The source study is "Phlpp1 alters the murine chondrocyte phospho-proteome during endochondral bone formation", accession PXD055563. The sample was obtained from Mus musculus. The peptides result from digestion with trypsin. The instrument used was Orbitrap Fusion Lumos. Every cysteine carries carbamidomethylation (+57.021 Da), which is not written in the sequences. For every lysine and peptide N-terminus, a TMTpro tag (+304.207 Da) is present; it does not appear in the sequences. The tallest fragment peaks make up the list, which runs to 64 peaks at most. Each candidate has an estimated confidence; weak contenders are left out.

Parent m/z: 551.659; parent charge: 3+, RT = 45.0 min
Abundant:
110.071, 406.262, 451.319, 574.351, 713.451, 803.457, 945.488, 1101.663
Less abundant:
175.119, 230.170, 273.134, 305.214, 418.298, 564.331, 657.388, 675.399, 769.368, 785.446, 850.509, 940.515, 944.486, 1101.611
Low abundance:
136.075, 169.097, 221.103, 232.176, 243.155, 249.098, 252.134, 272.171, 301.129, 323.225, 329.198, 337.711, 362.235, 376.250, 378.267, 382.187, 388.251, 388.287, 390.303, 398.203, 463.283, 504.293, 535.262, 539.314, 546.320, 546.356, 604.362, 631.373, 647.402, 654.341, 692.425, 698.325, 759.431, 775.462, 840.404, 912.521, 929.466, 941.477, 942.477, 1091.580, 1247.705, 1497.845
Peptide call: TPATQHYVK [very high]
Mods: only the fixed ones | Formula: C63[13C]14H123N15[15N]4O20 | Matched intensity: 55% | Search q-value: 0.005 | Organism: Mus musculus
What each peak is: 110.071 -> imm(H), 136.075 -> imm(Y), 169.097 -> internal-PA, 273.134 -> internal-HY-CO, 301.129 -> internal-HY, 305.214 -> whole tag, 378.267 -> a1, 398.203 -> internal-PATQ, 406.262 -> b1, 451.319 -> y1, 535.262 -> internal-PATQH, 546.356 -> a3, 574.351 -> b3, 647.402 -> a4, 657.388 -> b4-H2O, 675.399 -> b4, 698.325 -> internal-PATQHY, 713.451 -> y3, 775.462 -> a5, 785.446 -> b5-H2O, 803.457 -> b5, 850.509 -> y4, 912.521 -> a6, 940.515 -> b6, 1247.705 -> y8